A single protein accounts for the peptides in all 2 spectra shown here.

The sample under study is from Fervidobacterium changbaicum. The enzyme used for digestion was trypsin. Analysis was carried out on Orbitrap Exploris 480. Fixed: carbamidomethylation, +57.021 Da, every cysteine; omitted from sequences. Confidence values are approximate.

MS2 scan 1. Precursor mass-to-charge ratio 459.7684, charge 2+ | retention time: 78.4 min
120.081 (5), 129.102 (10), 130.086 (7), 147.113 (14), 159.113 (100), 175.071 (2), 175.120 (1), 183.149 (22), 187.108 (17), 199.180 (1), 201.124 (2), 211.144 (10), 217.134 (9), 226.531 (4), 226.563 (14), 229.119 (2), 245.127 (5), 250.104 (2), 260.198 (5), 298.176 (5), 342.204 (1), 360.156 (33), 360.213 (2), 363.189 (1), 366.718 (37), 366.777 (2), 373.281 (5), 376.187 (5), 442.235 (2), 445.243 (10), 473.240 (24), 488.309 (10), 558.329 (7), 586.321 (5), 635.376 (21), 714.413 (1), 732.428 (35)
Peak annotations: y1 147.11, y2 260.20, y3 373.28, y4 488.31, y5 635.38, y6 732.43, y6++ 366.72, b2 187.11, y1-H2O 129.10, y1-NH3 130.09, y6-H2O 714.41, a2 159.11, internal DL-CO 201.12, internal PF-CO 217.13, internal DL 229.12, internal PF 245.13, internal DLL 342.20, internal PFD 360.16, internal FDL 376.19, internal PFDL 473.24, internal PFDLL 586.32, imm. F 120.08
Proposed peptides:
#1 SVPFDLLK (prob. 99%)

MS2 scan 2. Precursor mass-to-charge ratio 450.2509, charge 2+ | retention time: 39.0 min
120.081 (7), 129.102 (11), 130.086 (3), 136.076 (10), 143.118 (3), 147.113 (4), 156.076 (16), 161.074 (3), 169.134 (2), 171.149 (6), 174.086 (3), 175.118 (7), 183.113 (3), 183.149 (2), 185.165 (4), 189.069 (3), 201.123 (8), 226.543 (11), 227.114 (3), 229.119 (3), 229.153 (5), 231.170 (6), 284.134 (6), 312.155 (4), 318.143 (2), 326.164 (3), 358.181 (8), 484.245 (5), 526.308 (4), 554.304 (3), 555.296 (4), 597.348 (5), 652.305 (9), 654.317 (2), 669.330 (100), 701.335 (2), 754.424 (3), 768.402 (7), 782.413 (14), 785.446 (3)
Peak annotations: y2 231.17, y7 785.45, b3 358.18, b5 554.30, b6 669.33, b7 782.41, b6-NH3 652.31, b6-H2O++ 326.16, a2 174.09, a5 526.31, a7 754.42, internal DL-CO 201.12, internal DL 229.12, internal PVD 312.16
Proposed peptides:
#1 NSRPVDLV (prob. 98%)

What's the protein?
Nitroreductase (CBS1_09875, A0ABX5QUY7).

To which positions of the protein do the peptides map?
SVPFDLLK (20-27), NSRPVDLV (41-48).

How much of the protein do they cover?
16 of 172 residues, which is 9%.